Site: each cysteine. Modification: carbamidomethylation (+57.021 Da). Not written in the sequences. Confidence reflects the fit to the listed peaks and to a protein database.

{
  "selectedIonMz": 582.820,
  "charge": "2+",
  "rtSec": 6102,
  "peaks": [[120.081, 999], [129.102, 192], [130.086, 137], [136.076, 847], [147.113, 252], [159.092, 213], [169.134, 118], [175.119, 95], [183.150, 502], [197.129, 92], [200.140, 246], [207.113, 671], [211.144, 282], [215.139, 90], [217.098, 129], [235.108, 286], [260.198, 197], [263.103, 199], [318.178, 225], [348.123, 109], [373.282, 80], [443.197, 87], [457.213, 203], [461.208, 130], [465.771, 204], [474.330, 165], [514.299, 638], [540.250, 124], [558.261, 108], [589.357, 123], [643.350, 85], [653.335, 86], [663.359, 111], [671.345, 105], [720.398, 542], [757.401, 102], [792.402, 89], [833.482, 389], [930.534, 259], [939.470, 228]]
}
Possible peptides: {"AYPLMDTLLK": "70%", "AYPLMDTLIK": "30%"}
Precursor neutral mass: 1163.625 Da
Peak annotations (first sequence): immonium Y (136.08); a2 (207.11); y6 (720.40); PL-CO internal (183.15); y7 (833.48); b2 (235.11); PL internal (211.14); y8 (930.53); y1 (147.11); y8++ (465.77); PLMD internal (457.21); y2 (260.20); y1-H2O (129.10); y4 (474.33); y1-NH3 (130.09); LMDT internal (461.21); b2-H2O (217.10); y5 (589.36); MDT internal (348.12); PLMDT internal (558.26); PLMDTL internal (671.35); TL-H2O internal (197.13); TL internal (215.14); y3 (373.28)

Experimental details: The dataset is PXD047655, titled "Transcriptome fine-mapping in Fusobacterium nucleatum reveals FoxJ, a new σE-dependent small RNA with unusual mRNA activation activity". In terms of species, the sample is from Fusobacterium nucleatum subsp. nucleatum ATCC 23726. Conditions of this sample: strain: ATCC 23726; material: cells; genome: NZ_CP028109.1. Digestion enzyme: trypsin. Data were collected with HCD fragmentation on Orbitrap Fusion.